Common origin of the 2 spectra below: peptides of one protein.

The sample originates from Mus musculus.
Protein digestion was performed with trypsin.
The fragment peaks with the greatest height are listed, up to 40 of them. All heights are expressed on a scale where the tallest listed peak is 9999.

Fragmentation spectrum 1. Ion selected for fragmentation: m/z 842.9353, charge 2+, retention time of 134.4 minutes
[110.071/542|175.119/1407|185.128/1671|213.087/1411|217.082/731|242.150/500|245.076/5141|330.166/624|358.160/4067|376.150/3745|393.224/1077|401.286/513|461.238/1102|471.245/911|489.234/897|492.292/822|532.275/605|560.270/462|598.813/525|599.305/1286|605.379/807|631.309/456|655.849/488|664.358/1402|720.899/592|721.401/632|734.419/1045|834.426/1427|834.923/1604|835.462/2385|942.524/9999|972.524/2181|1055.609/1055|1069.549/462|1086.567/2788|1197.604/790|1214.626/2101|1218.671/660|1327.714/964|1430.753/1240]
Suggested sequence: DEILQNHTEIVFAR [99%]
Fragment assignments: {"imm(H)": 110.071, "y1": 175.119, "a2": 217.082, "LQ internal": 242.150, "b2": 245.076, "a3": 330.166, "b3": 358.160, "y3": 393.224, "b4": 471.245, "y4": 492.292, "y10-H2O++": 598.813, "b5": 599.305, "y5": 605.379, "y11-NH3++": 655.849, "y11++": 664.358, "y12++": 720.899, "y12++ isotope": 721.401, "y6": 734.419, "p-NH3++": 834.426, "p-NH3++ isotope": 834.923, "y7": 835.462, "y8": 972.524, "y9-NH3": 1069.549, "y9": 1086.567, "y10-NH3": 1197.604, "y10": 1214.626, "y11": 1327.714}

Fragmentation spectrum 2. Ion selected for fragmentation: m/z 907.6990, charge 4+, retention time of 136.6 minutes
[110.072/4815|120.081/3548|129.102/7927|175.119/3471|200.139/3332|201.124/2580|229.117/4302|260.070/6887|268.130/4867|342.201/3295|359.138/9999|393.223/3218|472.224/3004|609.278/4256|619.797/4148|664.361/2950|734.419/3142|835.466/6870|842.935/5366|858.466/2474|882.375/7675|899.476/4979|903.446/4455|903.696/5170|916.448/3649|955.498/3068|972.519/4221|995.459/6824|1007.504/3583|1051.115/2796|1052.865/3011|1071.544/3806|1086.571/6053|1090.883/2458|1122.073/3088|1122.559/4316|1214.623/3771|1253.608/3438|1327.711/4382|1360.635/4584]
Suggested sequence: (+27.99)-AC(+57.02)VIHGTDLKDFTSEQIDEILQNHTEIVFAR [90%]
Fragment assignments: {"imm(H)": 110.072, "imm(F)": 120.081, "y1": 175.119, "DL-CO internal": 201.124, "DL internal": 229.117, "b2": 260.070, "EIV internal": 342.201, "b3": 359.138, "y3": 393.223, "b4": 472.224, "b5": 609.278, "b11++": 619.797, "y11++": 664.361, "y6": 734.419, "y7": 835.466, "y14++": 842.935, "b8": 882.375, "y15++": 899.476, "p-NH3++++": 903.446, "p-NH3++++ isotope": 903.696, "y8-NH3": 955.498, "y8": 972.519, "b9": 995.459, "y27+++": 1052.865, "y18++": 1071.544, "y9": 1086.571, "y19++": 1122.073, "y10": 1214.623, "y11": 1327.711}

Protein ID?
Sodium/potassium-transporting ATPase subunit alpha-3 (Atp1a3, Q6PIC6).

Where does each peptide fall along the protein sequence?
ACVIHGTDLKDFTSEQIDEILQNHTEIVFAR (652-682), DEILQNHTEIVFAR (669-682).

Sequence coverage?
3%, that is 31 of 1013 residues.